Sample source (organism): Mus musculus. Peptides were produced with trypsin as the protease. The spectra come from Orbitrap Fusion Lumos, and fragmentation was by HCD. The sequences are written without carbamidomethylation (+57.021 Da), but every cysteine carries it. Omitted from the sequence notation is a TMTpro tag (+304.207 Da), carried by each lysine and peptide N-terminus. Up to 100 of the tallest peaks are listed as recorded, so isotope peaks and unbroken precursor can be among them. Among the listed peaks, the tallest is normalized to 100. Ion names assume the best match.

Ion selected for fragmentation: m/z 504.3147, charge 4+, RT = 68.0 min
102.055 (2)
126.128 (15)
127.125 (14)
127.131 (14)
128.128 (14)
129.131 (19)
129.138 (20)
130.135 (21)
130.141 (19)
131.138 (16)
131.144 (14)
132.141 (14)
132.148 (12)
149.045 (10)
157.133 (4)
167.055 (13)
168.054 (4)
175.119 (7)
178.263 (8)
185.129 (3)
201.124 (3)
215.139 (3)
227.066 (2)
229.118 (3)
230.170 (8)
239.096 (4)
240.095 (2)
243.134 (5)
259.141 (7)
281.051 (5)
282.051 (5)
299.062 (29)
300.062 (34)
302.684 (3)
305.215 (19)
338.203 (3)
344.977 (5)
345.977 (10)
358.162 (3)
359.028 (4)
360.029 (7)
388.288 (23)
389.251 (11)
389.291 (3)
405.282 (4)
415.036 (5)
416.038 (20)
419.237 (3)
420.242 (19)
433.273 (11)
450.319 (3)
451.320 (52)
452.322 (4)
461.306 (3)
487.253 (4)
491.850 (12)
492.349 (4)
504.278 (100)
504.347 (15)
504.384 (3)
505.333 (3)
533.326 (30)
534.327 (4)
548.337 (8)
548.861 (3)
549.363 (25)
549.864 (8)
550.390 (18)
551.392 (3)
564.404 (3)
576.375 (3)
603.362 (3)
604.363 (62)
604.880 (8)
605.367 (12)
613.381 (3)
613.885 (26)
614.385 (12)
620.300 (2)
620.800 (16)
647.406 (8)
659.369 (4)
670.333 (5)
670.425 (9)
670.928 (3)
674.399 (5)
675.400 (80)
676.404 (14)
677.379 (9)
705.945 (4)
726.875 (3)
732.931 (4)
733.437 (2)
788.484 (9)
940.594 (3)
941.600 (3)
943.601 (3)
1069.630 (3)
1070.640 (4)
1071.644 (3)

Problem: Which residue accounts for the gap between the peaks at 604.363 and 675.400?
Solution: They sit 71.037 apart, and that matches alanine (A) (residue mass 71.037).

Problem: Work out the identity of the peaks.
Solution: y1 451.32, y2 550.39, y3++ 491.85, y4++ 549.36, y5++ 613.89, y6++ 670.43, y7++ 705.95, b1 420.24, b2 533.33, b3 604.36, b4 675.40, b5 788.48, b8++ 732.93, y5-H2O++ 604.88, a4 647.41, LA-CO internal 157.13, LA internal 185.13, LE-CO internal 215.14, LE internal 243.13, LED internal 358.16, DK internal 548.34, EDK-H2O internal 659.37, EDK internal 677.38, immonium E 102.06, intact tag 305.22, reporter 126.13, reporter 127.13, reporter 127.13, reporter 128.13, reporter 129.13, reporter 129.14, reporter 130.14, reporter 130.14, reporter 131.14, reporter 131.14, reporter 132.14, reporter 132.15, y1 13C 452.32, y3++ 13C 492.35, b2 13C 534.33, y4++ 13C 549.86, y2 13C 551.39, b3 13C 605.37, y5++ 13C 614.39, y6++ 13C 670.93, b4 13C 676.40, b8++ 13C 733.44

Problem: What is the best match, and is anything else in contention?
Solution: DLAALEDKVK, probability 0.99

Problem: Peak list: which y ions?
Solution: y1, y2, y3, y4, y5, y6 and y7.